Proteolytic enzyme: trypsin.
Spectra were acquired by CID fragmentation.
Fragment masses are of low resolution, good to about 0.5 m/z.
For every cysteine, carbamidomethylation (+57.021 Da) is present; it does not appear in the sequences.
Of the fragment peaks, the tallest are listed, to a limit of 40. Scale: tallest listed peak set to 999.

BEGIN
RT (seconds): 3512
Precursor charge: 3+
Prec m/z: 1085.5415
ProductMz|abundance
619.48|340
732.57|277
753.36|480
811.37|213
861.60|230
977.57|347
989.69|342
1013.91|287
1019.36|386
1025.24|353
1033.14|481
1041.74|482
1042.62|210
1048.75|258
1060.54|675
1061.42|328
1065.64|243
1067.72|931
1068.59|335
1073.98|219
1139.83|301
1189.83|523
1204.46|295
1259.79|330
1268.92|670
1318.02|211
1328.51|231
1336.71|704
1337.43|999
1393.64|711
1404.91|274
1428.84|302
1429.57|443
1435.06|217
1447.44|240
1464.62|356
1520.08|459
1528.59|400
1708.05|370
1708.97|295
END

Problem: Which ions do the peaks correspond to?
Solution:
ion	m/z
y5	619.48
y6	732.57
y7	861.60
y8	989.69
y10	1189.83
y11	1318.02
y12	1404.91
y14 2+	811.37
y15	1708.05
y18 2+	1025.24
y21 2+	1139.83
y22 2+	1204.46
y23 2+	1268.92
y24 2+	1336.71
y25 2+	1393.64
y26 2+	1428.84
y27 2+	1464.62
y28 2+	1528.59
y28 3+	1019.36
b9	977.57
b10	1048.75
b27 2+	1447.44
y9 or y19 2+	1060.54
y15 isotope	1708.97

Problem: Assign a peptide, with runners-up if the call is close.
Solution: AQQAAIK[Label:13C(6)15N(2)]EEASANNLSDTSQEAQEIQEAK[Label:13C(6)15N(2)]K[Label:13C(6)15N(2)]
Probability correct: 99%
Alternative assignments: n/a

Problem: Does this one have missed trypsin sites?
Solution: Missed sites: 0.

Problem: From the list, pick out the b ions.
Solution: b9, b10 and b27.